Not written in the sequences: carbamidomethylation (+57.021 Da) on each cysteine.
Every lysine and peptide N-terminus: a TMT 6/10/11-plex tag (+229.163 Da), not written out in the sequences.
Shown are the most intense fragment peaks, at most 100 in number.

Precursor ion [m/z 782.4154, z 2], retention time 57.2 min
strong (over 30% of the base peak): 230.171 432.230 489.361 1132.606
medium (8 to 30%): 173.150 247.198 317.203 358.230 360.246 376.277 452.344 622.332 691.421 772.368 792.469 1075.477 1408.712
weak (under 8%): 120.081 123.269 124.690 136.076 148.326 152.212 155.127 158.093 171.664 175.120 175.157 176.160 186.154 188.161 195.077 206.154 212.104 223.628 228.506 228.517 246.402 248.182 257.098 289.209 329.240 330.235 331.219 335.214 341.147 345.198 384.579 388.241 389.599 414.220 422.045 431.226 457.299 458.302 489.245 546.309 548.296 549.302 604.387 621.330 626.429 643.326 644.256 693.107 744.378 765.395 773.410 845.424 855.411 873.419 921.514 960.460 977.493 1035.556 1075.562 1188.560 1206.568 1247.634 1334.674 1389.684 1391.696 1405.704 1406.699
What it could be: {"SDPNETSDLK": "almost certain"}
Modified residues: only the fixed ones | Matched intensity: 64% | Bonds covered: 9 of 9 | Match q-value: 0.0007 | Source protein: RuvB-like protein 2 (RVB2, Q12464) | Taxon: Saccharomyces cerevisiae
Peak assignments: 376.277 [y1], 489.361 [y2], 604.387 [y3], 691.421 [y4], 792.469 [y5], 921.514 [y6], 1035.556 [y7], 1132.606 [y8], 1247.634 [y9], 317.203 [b1], 432.230 [b2], 643.326 [b4], 772.368 [b5], 873.419 [b6], 1075.477 [b8], 1188.560 [b9], 414.220 [b2-H2O], 855.411 [b6-H2O], 289.209 [a1], 744.378 [a5], 845.424 [a6], 773.410 [parent-H2O++], 212.104 [int. PN], 341.147 [int. PNE], 644.256 [int. PNETSD], 230.171 [whole tag]

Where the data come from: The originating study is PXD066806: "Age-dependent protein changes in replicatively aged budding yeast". The sample originates from Saccharomyces cerevisiae. Digestion protease: trypsin. Instrument for these spectra: Q Exactive.